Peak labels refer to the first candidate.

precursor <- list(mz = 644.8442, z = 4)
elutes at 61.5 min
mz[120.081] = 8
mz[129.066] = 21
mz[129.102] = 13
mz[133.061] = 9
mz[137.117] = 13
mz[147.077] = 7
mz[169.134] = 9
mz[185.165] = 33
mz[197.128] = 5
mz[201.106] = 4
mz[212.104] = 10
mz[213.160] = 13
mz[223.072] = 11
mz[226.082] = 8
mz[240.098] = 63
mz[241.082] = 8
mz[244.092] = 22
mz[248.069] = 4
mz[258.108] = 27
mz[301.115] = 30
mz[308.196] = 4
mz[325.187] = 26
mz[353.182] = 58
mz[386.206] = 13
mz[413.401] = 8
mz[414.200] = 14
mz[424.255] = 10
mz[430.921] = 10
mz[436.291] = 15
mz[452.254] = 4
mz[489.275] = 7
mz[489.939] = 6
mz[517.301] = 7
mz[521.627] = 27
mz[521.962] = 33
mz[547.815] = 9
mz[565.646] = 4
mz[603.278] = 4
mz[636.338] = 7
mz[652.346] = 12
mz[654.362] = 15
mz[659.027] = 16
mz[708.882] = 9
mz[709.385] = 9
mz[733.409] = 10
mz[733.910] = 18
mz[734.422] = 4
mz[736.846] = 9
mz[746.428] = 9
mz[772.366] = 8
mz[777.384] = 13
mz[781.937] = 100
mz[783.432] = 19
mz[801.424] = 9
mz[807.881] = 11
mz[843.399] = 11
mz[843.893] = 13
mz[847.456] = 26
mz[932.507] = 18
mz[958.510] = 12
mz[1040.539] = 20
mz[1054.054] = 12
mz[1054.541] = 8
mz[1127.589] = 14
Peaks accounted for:
120.081: F immonium
129.102: y1-H2O
185.165: internal-LV-CO
213.160: internal-LV
240.098: b2-H2O
241.082: b2-NH3
244.092: internal-DQ
258.108: b2
301.115: internal-DQG
308.196: internal-PPL
353.182: b3-H2O
414.200: internal-DQGI
436.291: internal-PPLK
452.254: b4-H2O
489.275: y13+++
517.301: y4
521.627: y14+++
521.962: y14+++ M+1
654.362: y5
733.409: y13++
781.937: y14++
801.424: y6
847.456: y15++
932.507: y17++
1054.054: y19++
1127.589: y10
Peptide call: EQLVDQGIMPPLKSPAAFHEQIK, very strong, 99%
Formula: C116H186N30O34S; Calculated mass: 2575.3468 Da; Mass error: +0.3 ppm; Matched intensity: 60%; Protein: Myocardin-related transcription factor B (MRTFB, Q9ULH7); Location: 53-75; Organism: Homo sapiens; Precursor neutral mass: 2575.348 Da; Residues whose order the peaks leave open: E1-Q2, L3-V4, D5-Q6, G7-I8, P11-K13, S14-A17, E20-K23

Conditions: Taxonomy: Homo sapiens. HEK cell lysates AMPylated in vitro with HYPE variants and alkyne ATP probe, enrichment and tryptic digestion, LC-MS/MS on a Q Exactive. Experimental condition: method: LC-MS/MS Q Exactive. The peptides result from digestion with trypsin. Peptides were fragmented with HCD.